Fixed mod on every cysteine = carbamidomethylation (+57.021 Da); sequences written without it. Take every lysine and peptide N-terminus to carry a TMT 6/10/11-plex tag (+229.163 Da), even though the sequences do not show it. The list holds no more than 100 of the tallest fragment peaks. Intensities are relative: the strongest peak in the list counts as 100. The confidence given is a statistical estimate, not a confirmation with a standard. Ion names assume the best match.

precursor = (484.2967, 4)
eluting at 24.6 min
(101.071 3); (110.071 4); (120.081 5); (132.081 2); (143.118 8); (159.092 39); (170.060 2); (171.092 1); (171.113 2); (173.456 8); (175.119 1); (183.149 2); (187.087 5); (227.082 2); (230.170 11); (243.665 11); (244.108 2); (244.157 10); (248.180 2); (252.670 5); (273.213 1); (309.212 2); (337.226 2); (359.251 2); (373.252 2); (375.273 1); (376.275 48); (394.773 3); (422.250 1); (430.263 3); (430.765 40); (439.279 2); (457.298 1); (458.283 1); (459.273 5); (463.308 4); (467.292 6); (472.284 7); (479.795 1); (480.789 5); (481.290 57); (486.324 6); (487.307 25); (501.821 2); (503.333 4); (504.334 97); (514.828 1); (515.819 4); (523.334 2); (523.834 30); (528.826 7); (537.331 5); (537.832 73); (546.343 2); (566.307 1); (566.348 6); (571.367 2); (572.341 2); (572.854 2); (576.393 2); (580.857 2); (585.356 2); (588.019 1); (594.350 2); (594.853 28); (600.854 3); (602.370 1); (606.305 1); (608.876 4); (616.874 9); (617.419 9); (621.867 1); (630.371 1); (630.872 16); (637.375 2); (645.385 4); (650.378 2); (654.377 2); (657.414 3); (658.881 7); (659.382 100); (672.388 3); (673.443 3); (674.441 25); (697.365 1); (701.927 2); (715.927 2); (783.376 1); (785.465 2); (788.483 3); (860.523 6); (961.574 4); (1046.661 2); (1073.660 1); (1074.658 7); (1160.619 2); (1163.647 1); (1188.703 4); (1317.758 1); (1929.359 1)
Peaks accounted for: 376.28 = y1 +K, 504.33 = y2 +Q, 252.67 = y2²⁺, 617.42 = y3 +I, 309.21 = y3²⁺, 674.44 = y4 +G, 487.31 = y6²⁺ +LW, 373.25 = b3²⁺ +KSA, 860.52 = b4 +D, 430.77 = b4²⁺, 961.57 = b5 +T, 481.29 = b5²⁺, 1074.66 = b6 +L, 537.83 = b6²⁺, 630.87 = b7²⁺ +W, 1317.76 = b8 +G, 659.38 = b8²⁺, 715.93 = b9²⁺ +I, 359.25 = y1-NH3, 486.32 = y2-H2O, 244.16 = y2-NH3²⁺, 657.41 = y4-NH3, 422.25 = b4-NH3²⁺, 472.28 = b5-H2O²⁺, 528.83 = b6-H2O²⁺, 621.87 = b7-H2O²⁺, 650.38 = b8-H2O²⁺, 1046.66 = a6, 479.80 = prec-H2O⁴⁺, 143.12 = internal GI-CO, 171.11 = internal GI, 244.11 = internal WG, 101.07 = immonium Q, 159.09 = immonium W, 230.17 = cleaved tag
Interpretation: KSADTLWGIQK [98%]
PTMs: only the fixed ones; Chemical formula: C80[13C]12H151N18[15N]3O23; Monoisotopic mass: 1933.1605 Da; Precursor mass error: -1.5 ppm; Intensity explained: 72%; Bonds covered: 8 of 10; Protein match: L-lactate dehydrogenase A chain (LDHA, P00338); Position in protein: 318-328; Neutral mass: 1933.158 Da

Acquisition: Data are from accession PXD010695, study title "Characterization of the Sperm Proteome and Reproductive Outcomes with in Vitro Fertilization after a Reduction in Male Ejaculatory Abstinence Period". Organism: Homo sapiens. The study asks why semen from a short ejaculatory abstinence gives better sperm quality and IVF outcomes. Normal men gave a semen sample after 3–7 days of abstinence and a second one after 1–3 hours, and sperm proteomes and protein lysine modifications were compared between the two abstinence periods. The sample: material: sperm from semen; clinical group: normal. Digestion of the proteins employed trypsin. Data were collected with HCD fragmentation on Orbitrap Fusion.